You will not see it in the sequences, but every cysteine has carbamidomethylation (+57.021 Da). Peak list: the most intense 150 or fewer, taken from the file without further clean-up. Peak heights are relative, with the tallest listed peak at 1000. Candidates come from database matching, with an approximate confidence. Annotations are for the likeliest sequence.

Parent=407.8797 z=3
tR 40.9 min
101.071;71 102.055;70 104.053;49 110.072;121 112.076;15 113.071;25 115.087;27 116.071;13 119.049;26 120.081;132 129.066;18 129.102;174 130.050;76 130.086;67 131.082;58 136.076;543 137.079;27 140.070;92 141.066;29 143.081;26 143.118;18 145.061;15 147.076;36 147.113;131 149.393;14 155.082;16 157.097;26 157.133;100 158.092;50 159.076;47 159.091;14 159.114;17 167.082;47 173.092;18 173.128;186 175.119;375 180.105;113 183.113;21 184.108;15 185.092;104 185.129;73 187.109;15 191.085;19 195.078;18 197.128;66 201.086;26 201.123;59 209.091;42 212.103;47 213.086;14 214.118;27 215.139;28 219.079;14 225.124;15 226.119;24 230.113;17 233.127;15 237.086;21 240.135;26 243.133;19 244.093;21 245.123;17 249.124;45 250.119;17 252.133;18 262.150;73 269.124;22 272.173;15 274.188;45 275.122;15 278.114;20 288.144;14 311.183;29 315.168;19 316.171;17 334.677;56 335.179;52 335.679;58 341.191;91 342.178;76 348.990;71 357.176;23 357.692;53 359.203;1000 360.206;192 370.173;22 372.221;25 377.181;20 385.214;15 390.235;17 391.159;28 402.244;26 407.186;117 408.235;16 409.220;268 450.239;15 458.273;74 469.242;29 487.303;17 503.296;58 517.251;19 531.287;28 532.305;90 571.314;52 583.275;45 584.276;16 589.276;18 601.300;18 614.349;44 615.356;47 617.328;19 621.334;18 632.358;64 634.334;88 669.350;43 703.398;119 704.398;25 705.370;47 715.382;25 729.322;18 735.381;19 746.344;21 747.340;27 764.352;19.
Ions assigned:
- 101.071: immonium Q
- 131.082: a2
- 136.076: immonium Y
- 137.079: immonium Y M+1
- 141.066: b2-H2O
- 157.097: internal PS-CO
- 158.092: y1-NH3
- 159.076: b2
- 167.082: internal PS-H2O
- 173.128: internal TV-CO
- 175.119: y1
- 180.105: y3 2+
- 183.113: internal TV-H2O
- 185.092: internal PS
- 197.128: internal VP
- 201.123: internal TV
- 212.103: internal TQ-H2O
- 214.118: internal VN
- 230.113: internal TQ
- 245.123: y2-NH3
- 250.119: internal NY-CO
- 262.150: y2
- 269.124: b3-H2O
- 278.114: internal NY
- 315.168: internal TVN
- 341.191: y3-H2O
- 342.178: y3-NH3
- 359.203: y3
- 360.206: y3 M+1
- 370.173: b4-H2O
- 377.181: internal VNY
- 458.273: y4
- 469.242: b5-H2O
- 583.275: b6-H2O
- 584.276: b6-H2O M+1
- 601.300: b6
- 621.334: y5
- 735.381: y6
- 746.344: b7-H2O
- 747.340: b7-NH3
- 764.352: b7
First choice: GTQTVNYVPSR, very high, 99%
PTMs: none
Chemical formula: C52H84N16O18
Calculated mass: 1220.6149 Da
Cleavages seen: 7 of 10
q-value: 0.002
Protein: Filamin-A (FLNA, P21333)
Neutral mass: 1220.617 Da

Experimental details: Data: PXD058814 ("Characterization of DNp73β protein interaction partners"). In terms of species, the sample is from Homo sapiens. The protease here was trypsin. MS2 spectra: HCD, acquired on Q Exactive HF.